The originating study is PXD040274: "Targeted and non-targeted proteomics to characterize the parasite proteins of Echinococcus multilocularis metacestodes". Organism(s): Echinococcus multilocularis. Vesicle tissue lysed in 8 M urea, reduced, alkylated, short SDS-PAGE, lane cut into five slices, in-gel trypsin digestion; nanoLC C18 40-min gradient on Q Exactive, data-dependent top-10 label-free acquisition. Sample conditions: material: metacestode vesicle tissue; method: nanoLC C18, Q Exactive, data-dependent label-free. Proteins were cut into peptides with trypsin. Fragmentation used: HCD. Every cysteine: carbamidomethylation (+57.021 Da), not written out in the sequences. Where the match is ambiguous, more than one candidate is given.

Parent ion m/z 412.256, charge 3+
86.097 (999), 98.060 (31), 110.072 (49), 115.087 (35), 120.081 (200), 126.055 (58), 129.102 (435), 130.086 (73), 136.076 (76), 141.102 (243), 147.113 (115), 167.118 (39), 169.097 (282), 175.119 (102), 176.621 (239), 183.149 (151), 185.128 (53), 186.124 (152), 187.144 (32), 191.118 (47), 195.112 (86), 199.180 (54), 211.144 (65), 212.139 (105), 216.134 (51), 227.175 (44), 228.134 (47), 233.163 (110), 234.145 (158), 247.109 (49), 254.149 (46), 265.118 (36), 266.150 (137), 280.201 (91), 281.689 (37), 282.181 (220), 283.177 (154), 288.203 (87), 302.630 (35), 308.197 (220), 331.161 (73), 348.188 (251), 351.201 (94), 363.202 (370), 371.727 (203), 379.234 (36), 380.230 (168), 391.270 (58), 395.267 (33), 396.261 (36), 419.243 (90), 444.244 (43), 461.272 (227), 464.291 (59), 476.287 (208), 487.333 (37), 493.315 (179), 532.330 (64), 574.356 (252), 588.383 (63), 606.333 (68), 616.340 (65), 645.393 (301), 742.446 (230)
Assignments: 147.11 y_1 +K, 234.15 y_2 +S, 348.19 y_3 +N, 461.27 y_4 +L, 574.36 y_5 +L, 645.39 y_6 +A, 742.45 y_7 +P, 371.73 y_7++, 186.12 b_2 +GK, 283.18 b_3 +P, 380.23 b_4 +P, 493.32 b_5 +I, 129.10 y_1-H2O, 130.09 y_1-NH3, 216.13 y_2-H2O, 331.16 y_3-NH3, 444.24 y_4-NH3, 169.10 b_2-NH3, 266.15 b_3-NH3, 363.20 b_4-NH3, 476.29 b_5-NH3, 379.23 b_8-NH3++, 167.12 PP-CO internal, 183.15 PI-CO internal, 185.13 AL internal, 195.11 PP internal, 199.18 LL-CO internal, 211.14 PI internal, 227.18 LL internal, 228.13 LN internal, 282.18 IPA internal, 308.20 PPI internal, 395.27 IPAL internal, 86.10 imm. L/I
Top candidate: GKPPIPALLNSK (prob. 0.99)
Mods: none
Formula: C57H99N15O15
Monoisotopic mass: 1233.7445 Da
Share of listed intensity explained: 72%
Order not fixed by the main ion series: G1-K2